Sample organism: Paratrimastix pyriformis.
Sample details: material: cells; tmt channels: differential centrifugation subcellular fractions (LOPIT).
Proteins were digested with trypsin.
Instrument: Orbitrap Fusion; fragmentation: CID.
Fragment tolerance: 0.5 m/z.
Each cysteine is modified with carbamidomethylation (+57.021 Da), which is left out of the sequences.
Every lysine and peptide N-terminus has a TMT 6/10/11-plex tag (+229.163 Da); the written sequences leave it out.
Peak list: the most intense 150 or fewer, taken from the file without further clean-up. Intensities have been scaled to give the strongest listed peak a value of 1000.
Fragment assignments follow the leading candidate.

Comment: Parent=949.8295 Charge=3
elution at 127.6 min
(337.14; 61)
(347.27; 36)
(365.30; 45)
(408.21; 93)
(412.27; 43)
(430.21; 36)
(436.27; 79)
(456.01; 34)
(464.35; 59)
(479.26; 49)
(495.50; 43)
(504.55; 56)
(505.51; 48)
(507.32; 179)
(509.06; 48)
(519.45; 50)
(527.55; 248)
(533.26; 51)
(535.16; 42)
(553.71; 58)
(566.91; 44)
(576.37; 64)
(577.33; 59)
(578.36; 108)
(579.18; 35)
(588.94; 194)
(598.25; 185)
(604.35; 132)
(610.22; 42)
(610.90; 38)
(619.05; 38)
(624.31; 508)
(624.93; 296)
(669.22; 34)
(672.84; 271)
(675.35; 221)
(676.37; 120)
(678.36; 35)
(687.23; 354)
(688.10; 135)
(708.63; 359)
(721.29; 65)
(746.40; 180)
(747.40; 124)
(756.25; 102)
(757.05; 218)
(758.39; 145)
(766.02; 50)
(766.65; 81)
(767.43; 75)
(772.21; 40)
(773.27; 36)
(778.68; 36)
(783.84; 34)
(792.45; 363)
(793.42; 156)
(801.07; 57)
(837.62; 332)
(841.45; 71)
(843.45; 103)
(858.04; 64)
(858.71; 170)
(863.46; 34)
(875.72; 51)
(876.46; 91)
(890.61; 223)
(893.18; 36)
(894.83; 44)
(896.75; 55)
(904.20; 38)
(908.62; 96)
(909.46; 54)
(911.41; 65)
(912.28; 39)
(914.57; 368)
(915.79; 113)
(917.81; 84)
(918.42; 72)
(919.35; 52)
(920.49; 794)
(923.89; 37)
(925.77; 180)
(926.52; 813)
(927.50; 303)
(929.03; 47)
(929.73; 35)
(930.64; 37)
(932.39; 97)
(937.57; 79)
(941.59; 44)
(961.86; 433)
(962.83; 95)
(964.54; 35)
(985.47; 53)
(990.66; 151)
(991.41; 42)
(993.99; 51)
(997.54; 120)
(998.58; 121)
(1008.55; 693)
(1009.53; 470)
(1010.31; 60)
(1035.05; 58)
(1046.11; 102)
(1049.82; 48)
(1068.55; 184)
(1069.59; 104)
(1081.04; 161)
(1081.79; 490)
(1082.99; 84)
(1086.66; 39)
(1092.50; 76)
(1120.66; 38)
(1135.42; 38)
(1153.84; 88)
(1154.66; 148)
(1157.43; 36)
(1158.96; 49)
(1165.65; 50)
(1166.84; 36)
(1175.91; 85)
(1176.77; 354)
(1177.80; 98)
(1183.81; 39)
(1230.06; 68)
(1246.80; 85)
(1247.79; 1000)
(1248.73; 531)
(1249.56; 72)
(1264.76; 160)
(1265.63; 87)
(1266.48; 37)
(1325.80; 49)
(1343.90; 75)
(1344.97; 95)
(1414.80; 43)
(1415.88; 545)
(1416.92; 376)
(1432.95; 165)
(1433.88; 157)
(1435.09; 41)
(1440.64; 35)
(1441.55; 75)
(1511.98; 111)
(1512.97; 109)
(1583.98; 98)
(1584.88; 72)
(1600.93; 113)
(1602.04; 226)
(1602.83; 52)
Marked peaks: 347.27 = y4 | 519.45 = y6 | 687.23 = y8 | 758.39 = y9 | 926.52 = y11 | 997.54 = y12 | 1068.55 = y13 | 1264.76 = y15 | 1432.95 = y17 | 1600.93 = y19 | 464.35 = b2 | 678.36 = b4 | 937.57 = b7 | 1008.55 = b8 | 1176.77 = b10 | 1247.79 = b11 | 1415.88 = b13 | 1583.98 = b15 | 792.45 = b15++ | 890.61 = b17++ | 961.86 = b19++ | 1081.04 = b22++ | 908.62 = y11-H2O | 365.30 = a1 | 688.10 = y8 iso1 | 909.46 = y11-H2O iso1 | 927.50 = y11 iso1 | 1009.53 = b8 iso1 | 1069.59 = y13 iso1 | 1177.80 = b10 iso1 | 1248.73 = b11 iso1 | 1265.63 = y15 iso1 | 1416.92 = b13 iso1 | 1433.88 = y17 iso1 | 1584.88 = b15 iso1
Proposed sequence: YAITDGSAPAAPAPAPVAAPAAPATAADAA
Assignment confidence: confident
Molecular formula: C124[13C]4H200N31[15N]O41; Mass error: +0.5 ppm; Intensity explained: 43%; Cleavages seen: 15 of 29; Neutral mass: 2846.467 Da; Cleavage: one end was not made by the enzyme; Stretches of unproven order: Y1-A2, I3-T4, D5-S7, P9-A10, P12-A13, P14-A15, P16-V17, P20-A21, P23-A24, T25-A26, A27-A30